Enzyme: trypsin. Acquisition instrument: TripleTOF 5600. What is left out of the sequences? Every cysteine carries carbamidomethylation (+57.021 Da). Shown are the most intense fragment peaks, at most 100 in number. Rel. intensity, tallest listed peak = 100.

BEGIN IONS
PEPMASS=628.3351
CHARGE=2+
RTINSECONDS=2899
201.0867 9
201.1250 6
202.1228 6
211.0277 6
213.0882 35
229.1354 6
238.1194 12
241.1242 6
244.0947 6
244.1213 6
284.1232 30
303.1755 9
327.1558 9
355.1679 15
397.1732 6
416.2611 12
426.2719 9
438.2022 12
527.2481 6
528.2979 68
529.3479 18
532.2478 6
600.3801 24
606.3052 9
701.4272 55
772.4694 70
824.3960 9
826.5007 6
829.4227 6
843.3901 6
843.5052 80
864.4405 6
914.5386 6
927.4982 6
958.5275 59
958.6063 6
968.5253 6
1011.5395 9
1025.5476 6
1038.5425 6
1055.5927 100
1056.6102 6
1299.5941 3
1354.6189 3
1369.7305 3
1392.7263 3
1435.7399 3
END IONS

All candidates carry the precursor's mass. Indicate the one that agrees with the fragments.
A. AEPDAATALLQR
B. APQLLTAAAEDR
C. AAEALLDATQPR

A (AEPDAATALLQR).

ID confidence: near certain, 99%
Assigned peaks: b2 at 201.0867; int. PD at 213.0882; int. PDA at 284.1232; y2 at 303.1755; y3 at 416.2611; int. ALLQ at 426.2719; int. PDAATA at 527.2481; y10++ at 528.2979; y4 at 529.3479; y5 at 600.3801; y6 at 701.4272; y7 at 772.4694; y8 at 843.5052; y9 at 958.5275; y10-NH3 at 1038.5425; y10 at 1055.5927